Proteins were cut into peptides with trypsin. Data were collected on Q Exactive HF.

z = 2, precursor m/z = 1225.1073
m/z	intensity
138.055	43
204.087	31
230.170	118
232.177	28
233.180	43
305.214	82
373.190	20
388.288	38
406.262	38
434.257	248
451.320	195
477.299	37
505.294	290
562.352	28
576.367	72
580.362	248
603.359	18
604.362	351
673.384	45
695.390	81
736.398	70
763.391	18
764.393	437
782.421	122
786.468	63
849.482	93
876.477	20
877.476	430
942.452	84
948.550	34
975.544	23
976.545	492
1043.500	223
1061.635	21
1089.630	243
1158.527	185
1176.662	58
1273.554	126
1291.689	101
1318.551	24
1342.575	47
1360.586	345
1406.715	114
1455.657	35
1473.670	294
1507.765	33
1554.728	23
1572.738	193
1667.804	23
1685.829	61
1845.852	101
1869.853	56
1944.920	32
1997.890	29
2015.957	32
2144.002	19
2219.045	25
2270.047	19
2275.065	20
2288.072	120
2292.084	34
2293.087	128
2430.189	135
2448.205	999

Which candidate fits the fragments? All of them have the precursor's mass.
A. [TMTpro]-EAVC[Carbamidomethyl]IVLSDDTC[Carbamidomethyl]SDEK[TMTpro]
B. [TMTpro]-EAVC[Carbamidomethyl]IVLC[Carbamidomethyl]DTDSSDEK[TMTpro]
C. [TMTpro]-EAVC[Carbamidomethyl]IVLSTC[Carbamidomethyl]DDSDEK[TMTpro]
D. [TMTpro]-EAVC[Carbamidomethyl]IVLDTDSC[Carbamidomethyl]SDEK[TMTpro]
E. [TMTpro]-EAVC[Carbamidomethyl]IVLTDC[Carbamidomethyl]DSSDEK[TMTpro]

A = [TMTpro]-EAVC[Carbamidomethyl]IVLSDDTC[Carbamidomethyl]SDEK[TMTpro].

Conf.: 99%
Fragment matches: 305.21 = whole tag; 373.19 = int. VC[Carbamidomethyl]I; 406.26 = a1; 434.26 = b1; 451.32 = y1; 477.30 = a2; 505.29 = b2; 562.35 = y2-H2O; 576.37 = a3; 580.36 = y2; 604.36 = b3; 695.39 = y3; 736.40 = a4; 764.39 = b4; 782.42 = y4; 849.48 = a5; 877.48 = b5; 942.45 = y5; 948.55 = a6; 976.55 = b6; 1043.50 = y6; 1061.64 = a7; 1089.63 = b7; 1158.53 = y7; 1176.66 = b8; 1273.55 = y8; 1291.69 = b9; 1342.58 = y9-H2O; 1360.59 = y9; 1406.72 = b10; 1455.66 = y10-H2O; 1473.67 = y10; 1507.77 = b11; 1554.73 = y11-H2O; 1572.74 = y11; 1667.80 = b12; 1685.83 = y12; 1845.85 = y13; 1869.85 = b14; 1944.92 = y14; 2015.96 = y15